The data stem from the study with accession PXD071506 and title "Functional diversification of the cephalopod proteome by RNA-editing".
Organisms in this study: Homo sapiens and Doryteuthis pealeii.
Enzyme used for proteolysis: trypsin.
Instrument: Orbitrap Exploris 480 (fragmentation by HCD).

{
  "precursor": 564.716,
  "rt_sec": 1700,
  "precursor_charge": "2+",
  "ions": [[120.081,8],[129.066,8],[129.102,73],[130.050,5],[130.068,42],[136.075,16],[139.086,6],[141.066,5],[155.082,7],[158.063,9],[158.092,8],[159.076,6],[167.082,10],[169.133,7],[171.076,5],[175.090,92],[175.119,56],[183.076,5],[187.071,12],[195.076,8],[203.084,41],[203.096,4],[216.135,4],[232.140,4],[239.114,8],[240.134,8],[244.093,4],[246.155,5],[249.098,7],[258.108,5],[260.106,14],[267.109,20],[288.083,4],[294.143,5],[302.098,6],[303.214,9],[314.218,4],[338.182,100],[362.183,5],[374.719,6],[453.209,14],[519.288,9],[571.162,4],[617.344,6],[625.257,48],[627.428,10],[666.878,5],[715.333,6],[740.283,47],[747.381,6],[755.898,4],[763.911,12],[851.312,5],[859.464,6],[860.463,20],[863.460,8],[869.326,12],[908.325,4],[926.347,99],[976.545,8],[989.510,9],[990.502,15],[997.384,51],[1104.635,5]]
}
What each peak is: int(AG) at 129.07; imm Y at 136.08; y1-NH3 at 158.09; int(GE-CO) at 159.08; a2 at 175.09; y1 at 175.12; int(GE) at 187.07; b2 at 203.08; int(AGE) at 258.11; b3 at 260.11; int(DGD) at 288.08; int(GED) at 302.10; y2 at 338.18; y3 at 453.21; y5 at 625.26; y6 at 740.28; y7-H2O at 851.31; y7 at 869.33; y8 at 926.35; y9 at 997.38
Hits: {"MAGEDGDDYR": "99%"}
Calculated monoisotopic mass: 1127.4190 Da; Explained intensity: 61%; Bond coverage: 8 of 9; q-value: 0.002; Neutral mass: 1127.417 Da